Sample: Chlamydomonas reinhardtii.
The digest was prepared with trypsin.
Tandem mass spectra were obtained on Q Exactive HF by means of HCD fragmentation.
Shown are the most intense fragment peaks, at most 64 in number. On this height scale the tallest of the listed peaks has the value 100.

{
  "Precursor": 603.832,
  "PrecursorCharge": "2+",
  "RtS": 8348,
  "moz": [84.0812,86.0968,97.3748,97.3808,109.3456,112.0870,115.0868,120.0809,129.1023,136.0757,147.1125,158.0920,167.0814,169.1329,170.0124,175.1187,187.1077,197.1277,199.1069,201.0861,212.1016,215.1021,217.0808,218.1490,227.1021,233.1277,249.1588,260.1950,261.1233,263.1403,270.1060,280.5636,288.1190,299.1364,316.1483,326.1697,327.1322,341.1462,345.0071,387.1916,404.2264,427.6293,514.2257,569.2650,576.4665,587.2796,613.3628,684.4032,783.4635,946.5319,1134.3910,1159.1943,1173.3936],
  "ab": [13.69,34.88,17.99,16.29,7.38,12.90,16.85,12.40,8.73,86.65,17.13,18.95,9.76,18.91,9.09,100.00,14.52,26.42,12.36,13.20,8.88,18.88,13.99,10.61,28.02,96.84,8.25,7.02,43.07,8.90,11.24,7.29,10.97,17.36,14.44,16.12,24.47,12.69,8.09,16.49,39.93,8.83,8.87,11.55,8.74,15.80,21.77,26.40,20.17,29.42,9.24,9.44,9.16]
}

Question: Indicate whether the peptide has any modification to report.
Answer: No modification to report.

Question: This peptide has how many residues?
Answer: Residue count: 10.

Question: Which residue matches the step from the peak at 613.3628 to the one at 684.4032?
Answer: Between the peaks lies a gap of 71.0404, matching alanine (A), for which the residue mass is 71.0371.

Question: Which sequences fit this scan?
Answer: PYYVAPEVLR, probability 99%

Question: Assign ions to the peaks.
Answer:
* 175.1187 = y1
* 233.1277 = a2
* 136.0757 = immonium Y
* 261.1233 = b2
* 86.0968 = immonium L/I
* 946.5319 = y8
* 227.1021 = internal-PE
* 684.4032 = y6
* 327.1322 = internal-YY
* 613.3628 = y5
* 783.4635 = y7
* 158.0920 = y1-NH3
* 299.1364 = internal-YY-CO
* 326.1697 = internal-PEV
* 112.0870 = immonium R-NH3
* 199.1069 = internal-PE-CO
* 263.1403 = internal-YV

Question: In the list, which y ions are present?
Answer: y1, y5, y6, y7 and y8.

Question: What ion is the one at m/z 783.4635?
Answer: m/z 783.4635 = y7; the last 7 residues (VAPEVLR), charge 1+.

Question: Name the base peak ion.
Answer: The ion observed at m/z 175.1187 is y1. It represents the last residue (R), charge 1+.